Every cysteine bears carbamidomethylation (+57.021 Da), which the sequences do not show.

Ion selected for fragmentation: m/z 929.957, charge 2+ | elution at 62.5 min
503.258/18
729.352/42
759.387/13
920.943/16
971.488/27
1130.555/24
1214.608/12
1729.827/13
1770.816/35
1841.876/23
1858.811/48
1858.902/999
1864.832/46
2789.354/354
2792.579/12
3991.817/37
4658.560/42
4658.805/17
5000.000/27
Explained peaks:
m/z 503.258: y4
m/z 729.352: y6
m/z 759.387: b6
m/z 920.943: precursor-H2O++
m/z 971.488: y8
m/z 1130.555: b9
m/z 1858.902: precursor
Interpretation: KWAEMLEELPENDVR
Conf.: fairly high
Runners-up: -
Mods: none | Elemental formula: C81H127N21O27S | Intensity explained: 63% | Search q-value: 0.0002 | Measured neutral mass: 1857.899 Da | Order taken from the database: K1-L6, E8-L9, P10-E11, N12-R15

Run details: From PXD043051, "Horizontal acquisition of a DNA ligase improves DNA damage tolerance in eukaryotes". Taxon: Adineta vaga. The enzyme used for digestion was trypsin. The mass spectrometer was timsTOF Pro.